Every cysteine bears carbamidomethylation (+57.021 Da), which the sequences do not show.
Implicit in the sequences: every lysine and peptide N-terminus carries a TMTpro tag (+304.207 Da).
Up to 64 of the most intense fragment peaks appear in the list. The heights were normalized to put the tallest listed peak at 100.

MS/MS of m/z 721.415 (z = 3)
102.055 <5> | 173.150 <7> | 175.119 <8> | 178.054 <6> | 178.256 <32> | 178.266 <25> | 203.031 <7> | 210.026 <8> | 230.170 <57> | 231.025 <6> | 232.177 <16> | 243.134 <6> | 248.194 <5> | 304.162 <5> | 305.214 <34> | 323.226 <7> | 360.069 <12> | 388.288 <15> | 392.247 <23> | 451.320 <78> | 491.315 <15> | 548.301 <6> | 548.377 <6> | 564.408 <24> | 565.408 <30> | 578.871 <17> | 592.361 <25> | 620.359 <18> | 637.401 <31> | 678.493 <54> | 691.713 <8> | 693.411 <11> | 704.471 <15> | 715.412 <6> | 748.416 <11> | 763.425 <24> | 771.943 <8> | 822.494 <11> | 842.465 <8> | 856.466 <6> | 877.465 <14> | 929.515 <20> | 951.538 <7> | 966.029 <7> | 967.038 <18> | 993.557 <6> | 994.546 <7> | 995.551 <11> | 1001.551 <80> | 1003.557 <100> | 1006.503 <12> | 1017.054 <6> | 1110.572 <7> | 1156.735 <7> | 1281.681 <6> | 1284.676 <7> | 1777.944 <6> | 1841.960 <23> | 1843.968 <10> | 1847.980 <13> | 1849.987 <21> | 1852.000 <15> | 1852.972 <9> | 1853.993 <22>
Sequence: SVEQEESKWK [confident, 99%]
PTMs: only the fixed ones; Elemental formula: C78[13C]21H159N17[15N]6O29; Residues whose order the peaks leave open: S7-K8
Peak labels:
immonium E 102.055
whole tag 305.214
b1 392.247
y1 451.320
b2 491.315
y4^2 578.871
a3 592.361
b3 620.359
y2 637.401
precursor-18^3 715.412
b4 748.416
b8^2 763.425
y7^2 771.943
b9^2 856.466
b5 877.465
b6 1006.503
y4 1156.735

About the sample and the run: Origin (species): Mus musculus. Conditions of this sample: material: heart. The proteins were cleaved with trypsin. Spectra from Orbitrap Fusion Lumos, fragmentation method HCD.